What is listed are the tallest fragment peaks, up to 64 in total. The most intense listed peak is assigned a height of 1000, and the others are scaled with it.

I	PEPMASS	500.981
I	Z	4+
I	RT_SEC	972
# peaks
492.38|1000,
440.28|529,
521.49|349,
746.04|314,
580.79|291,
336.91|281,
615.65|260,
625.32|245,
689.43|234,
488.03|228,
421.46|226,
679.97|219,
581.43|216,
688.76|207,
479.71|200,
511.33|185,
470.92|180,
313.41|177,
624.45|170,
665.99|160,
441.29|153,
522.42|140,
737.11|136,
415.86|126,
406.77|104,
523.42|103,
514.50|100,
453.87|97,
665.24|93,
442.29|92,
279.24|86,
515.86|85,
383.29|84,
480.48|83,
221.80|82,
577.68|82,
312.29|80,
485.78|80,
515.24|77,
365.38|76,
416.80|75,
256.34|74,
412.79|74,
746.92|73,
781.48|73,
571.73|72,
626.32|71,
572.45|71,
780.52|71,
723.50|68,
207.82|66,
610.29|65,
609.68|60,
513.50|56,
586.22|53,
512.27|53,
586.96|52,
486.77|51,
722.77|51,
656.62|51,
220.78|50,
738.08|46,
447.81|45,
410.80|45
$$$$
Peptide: [TMTpro]-HDDGTQSDSENAGAHR
Certainty: 99%
PTMs: a TMTpro tag on the N-terminus; Elemental formula: C72[13C]7H122N26[15N]2O33; Theoretical neutral mass: 1999.8905 Da; Share of listed intensity explained: 43%; Cleavages seen: 11 of 15; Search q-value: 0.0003; From protein: Centrosomal protein of 170 kDa (CEP170, Q5SW79); Location: 373-388; Observed mass: 1999.895 Da
Fragment matches: 312.29 [y2], 383.29 [y3], 440.28 [y4], 511.33 [y5], 625.32 [y6], 313.41 [y6^2+], 421.46 [y8^2+], 586.22 [y11^2+], 665.24 [y13^2+], 722.77 [y14^2+], 780.52 [y15^2+], 221.80 [b1^2+], 279.24 [b2^2+], 336.91 [b3^2+], 415.86 [b5^2+], 580.79 [b8^2+], 624.45 [b9^2+], 688.76 [b10^2+], 746.04 [b11^2+], 781.48 [b12^2+], 679.97 [b10-H2O^2+], 441.29 [y4 iso1], 512.27 [y5 iso1], 626.32 [y6 iso1]

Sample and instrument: The sample was obtained from Homo sapiens. Sample details: strain: neuroblastoma cell line expressing inducible ALK-BirA*; material: cells; extract: streptavidin pull-down of biotinylated proteins. Proteins were digested with trypsin. Peptides were fragmented with CID and the spectra were recorded on Orbitrap Fusion Lumos. Fragment m/z values are accurate only to about 0.5.